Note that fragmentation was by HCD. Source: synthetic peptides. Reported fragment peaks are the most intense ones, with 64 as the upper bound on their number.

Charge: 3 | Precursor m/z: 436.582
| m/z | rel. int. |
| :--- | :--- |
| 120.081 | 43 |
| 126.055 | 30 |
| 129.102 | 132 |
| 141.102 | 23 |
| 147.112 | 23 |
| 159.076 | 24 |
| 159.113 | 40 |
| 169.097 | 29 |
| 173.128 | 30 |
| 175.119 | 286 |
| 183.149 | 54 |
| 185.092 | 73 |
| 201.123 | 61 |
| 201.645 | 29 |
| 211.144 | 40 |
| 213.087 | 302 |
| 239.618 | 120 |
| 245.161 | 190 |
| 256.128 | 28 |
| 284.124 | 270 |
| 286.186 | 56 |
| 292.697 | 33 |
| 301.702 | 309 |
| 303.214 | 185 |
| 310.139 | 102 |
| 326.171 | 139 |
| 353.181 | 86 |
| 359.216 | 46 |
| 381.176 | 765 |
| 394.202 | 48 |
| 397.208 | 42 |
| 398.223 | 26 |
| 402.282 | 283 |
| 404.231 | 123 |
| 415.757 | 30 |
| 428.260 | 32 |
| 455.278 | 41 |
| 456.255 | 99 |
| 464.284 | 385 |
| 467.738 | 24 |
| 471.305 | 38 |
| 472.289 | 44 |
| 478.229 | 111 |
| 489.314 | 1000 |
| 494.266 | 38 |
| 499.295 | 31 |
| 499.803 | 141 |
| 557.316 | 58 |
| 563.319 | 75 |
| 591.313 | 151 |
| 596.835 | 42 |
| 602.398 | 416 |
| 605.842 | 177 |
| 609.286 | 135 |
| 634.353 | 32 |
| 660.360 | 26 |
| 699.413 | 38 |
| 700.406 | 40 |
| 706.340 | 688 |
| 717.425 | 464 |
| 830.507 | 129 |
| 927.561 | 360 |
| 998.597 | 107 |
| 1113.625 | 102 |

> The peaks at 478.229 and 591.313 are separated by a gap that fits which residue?
The gap comes to 113.084. The residue that fits is leucine or isoleucine (L/I), residue mass 113.084.

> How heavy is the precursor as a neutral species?
The expression (m/z − 1.00728) × 3 evaluates to 1306.724 Da.

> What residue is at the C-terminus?
Arginine, i.e. R.

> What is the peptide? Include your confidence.
#1 PPDAPLDLSVKR (almost certain)

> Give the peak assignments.
int. AP-CO (141.102), int. AP (169.097), int. LS-CO (173.128), y1+ (175.119), int. PL-CO (183.149), int. PD-CO (185.092), int. LS (201.123), y3++ (201.645), int. PL (211.144), int. PD (213.087), y4++ (245.161), int. PDA (284.124), y2-NH3+ (286.186), y5-H2O++ (292.697), y5++ (301.702), y2+ (303.214), b3+ (310.139), int. PLD (326.171), a4+ (353.181), y6++ (359.216), b4+ (381.176), int. DAPL (397.208), y3+ (402.282), y11+++ (404.231), y7++ (415.757), y8-H2O++ (455.278), y8++ (464.284), y4-H2O+ (471.305), y4-NH3+ (472.289), b5+ (478.229), y4+ (489.314), y9++ (499.803), y10++ (557.316), a6+ (563.319), b6+ (591.313), y11-H2O++ (596.835), y5+ (602.398), y11++ (605.842), int. PDAPLD (609.286), y6-H2O+ (699.413), b7+ (706.340), y6+ (717.425), y7+ (830.507), y8+ (927.561), y9+ (998.597), y10+ (1113.625)